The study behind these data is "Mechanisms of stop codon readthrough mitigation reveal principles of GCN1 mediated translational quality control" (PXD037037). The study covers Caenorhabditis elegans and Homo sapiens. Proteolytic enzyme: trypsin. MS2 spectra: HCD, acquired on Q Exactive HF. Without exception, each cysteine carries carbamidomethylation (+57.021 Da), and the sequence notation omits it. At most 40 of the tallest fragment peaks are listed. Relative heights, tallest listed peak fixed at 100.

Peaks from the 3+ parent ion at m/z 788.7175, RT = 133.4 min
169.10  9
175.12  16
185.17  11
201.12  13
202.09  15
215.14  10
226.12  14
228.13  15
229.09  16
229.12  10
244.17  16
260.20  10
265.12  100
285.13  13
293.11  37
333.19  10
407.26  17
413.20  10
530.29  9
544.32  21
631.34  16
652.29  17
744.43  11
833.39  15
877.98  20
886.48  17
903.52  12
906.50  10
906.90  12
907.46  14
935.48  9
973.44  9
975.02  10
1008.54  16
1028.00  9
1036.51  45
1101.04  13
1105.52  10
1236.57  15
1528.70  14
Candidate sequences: {"YESDDLRWAENVENVHFLK": "probable"}
Modifications: none
Monoisotopic mass: 2363.1182 Da
Intensity explained: 50%
Backbone bonds with an ion: 8 of 18
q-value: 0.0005
Protein: glucuronosyltransferase (ugt-31, Q86S61)
Species: Caenorhabditis elegans
Neutral mass: 2363.131 Da
Residues the ladder does not order: S3-D4, L6-V12, E13-V15, L18-K19
Peak identities:
y2	260.20
y3	407.26
y4	544.32
y7	886.48
y14++	877.98
y15++	935.48
y17++	1036.51
y18++	1101.04
b2	293.11
y17-NH3++	1028.00
a2	265.12
internal-DL-CO	201.12
internal-DL	229.12
internal-HF	285.13